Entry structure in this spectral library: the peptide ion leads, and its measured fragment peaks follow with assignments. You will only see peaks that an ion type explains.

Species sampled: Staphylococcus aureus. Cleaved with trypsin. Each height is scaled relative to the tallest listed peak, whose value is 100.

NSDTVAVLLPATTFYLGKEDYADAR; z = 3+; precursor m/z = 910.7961
201.125 19 (int. TV), 202.083 36 (b(2)), 213.161 10 (int. VL), 217.083 19 (int. DT), 246.157 77 (y(2))
270.183 12 (int. VAV), 272.160 15 (int. TVA), 284.198 51 (int. AVL), 299.102 11 (b(3)-18), 317.111 15 (b(3))
400.147 65 (b(4)-18), 401.140 10 (b(4)-17), 418.156 39 (b(4)), 499.214 31 (b(5)-18), 517.227 16 (b(5))
570.252 12 (b(6)-18), 571.238 15 (b(6)-17), 588.266 28 (b(6)), 595.289 35 (y(5)), 669.322 9 (b(7)-18)
670.311 10 (b(7)-17), 681.325 11 (int. PATTFY), 710.322 12 (y(6)), 839.356 19 (y(7)), 900.437 12 (y(16)-18^2)
965.989 47 (y(17)^2), 967.465 13 (y(8)), 1022.532 33 (y(18)^2), 1024.480 70 (y(9)), 1072.053 30 (y(19)^2)
1107.586 35 (y(20)^2), 1137.562 27 (y(10)), 1300.620 35 (y(11)), 1447.692 27 (y(12)), 1548.750 24 (y(13))
1649.769 14 (y(14)), 1817.885 100 (y(16))
P(correct): 99%

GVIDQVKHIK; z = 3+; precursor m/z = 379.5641
84.045 4 (imm Q-17), 84.081 21 (imm K-17), 86.097 48 (imm L/I), 88.040 2 (imm D), 101.071 4 (imm Q)
101.108 2 (imm K), 110.072 9 (imm H), 129.102 100 (a(2)), 130.086 10 (y(1)-17), 147.113 14 (y(1))
157.097 9 (b(2)), 201.124 6 (int. ID-28), 223.156 2 (int. HI-28), 229.119 4 (int. ID), 244.093 2 (int. DQ)
251.151 2 (int. HI), 260.197 3 (y(2)), 357.176 5 (int. IDQ), 368.228 4 (y(6)-17^2), 376.738 4 (y(6)^2)
397.254 5 (y(3)), 425.248 4 (y(7)-18^2), 425.743 2 (y(7)-17^2), 434.255 16 (y(7)^2), 481.790 4 (y(8)-18^2)
482.285 2 (y(8)-17^2), 490.797 29 (y(8)^2), 525.351 6 (y(4)), 624.419 5 (y(5)), 735.459 2 (y(6)-17)
752.485 3 (y(6)), 867.497 4 (y(7))
P(correct): 99%

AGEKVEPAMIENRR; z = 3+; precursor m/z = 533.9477
112.087 5 (imm R-17), 129.066 9 (b(2)), 175.119 12 (y(1)), 187.072 5 (int. GE), 201.124 5 (int. VE-28)
223.135 10 (y(3)^2), 223.634 3 (y(3)^2 isotope), 229.118 4 (int. VE), 258.108 4 (b(3)), 300.137 2 (int. PAM)
315.167 4 (int. GEK), 356.189 3 (b(7)^2), 357.214 3 (int. EKV), 368.191 3 (b(4)-18), 386.208 3 (b(4))
428.233 3 (y(3)-17), 445.266 4 (y(3)), 448.248 12 (y(11)^3), 467.261 5 (b(5)-18), 468.248 3 (b(5)-17)
484.756 3 (y(8)-18^2), 493.765 62 (y(8)^2), 510.268 12 (y(13)^3), 527.942 11 (precursor-18^3), 549.279 9 (y(9)-18^2)
557.278 7 (y(4)-17), 558.286 49 (y(9)^2), 574.316 3 (y(4)), 607.820 100 (y(10)^2), 614.314 6 (b(6))
663.360 3 (y(11)-17^2), 670.361 8 (y(5)-17), 671.869 36 (y(11)^2), 687.390 4 (y(5)), 736.391 5 (y(12)^2)
764.896 9 (y(13)^2), 782.410 4 (b(8)), 801.412 4 (y(6)-17), 913.444 3 (b(9)), 969.504 3 (y(8)-17)
986.513 4 (y(8))
P(correct): 99%

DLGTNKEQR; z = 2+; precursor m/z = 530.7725
86.097 11 (imm L/I), 175.120 16 (y(1)), 201.124 100 (a(2)), 229.119 16 (b(2)), 286.141 11 (b(3))
303.179 37 (y(2)), 337.681 6 (y(5)^2), 388.211 8 (y(6)^2), 407.713 19 (y(7)-18^2), 408.210 8 (y(7)-17^2)
416.717 63 (y(7)^2), 432.221 12 (y(3)), 464.253 13 (y(8)-18^2), 473.264 32 (y(8)^2), 521.767 15 (precursor-18^2)
522.265 16 (precursor-17^2), 560.319 14 (y(4)), 674.357 14 (y(5)), 775.406 10 (y(6)), 814.429 5 (y(7)-18)
832.428 35 (y(7))
P(correct): 99%

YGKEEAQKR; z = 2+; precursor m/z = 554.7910
84.081 63 (imm K-17), 136.076 44 (imm Y), 175.119 38 (y(1)), 444.749 49 (y(7)^2), 473.262 98 (y(8)^2)
478.230 28 (b(4)), 502.315 16 (y(4)), 545.793 20 (precursor-18^2), 546.281 21 (precursor-17^2), 631.354 44 (y(5))
760.397 100 (y(6)), 945.510 22 (y(8))
P(correct): 99%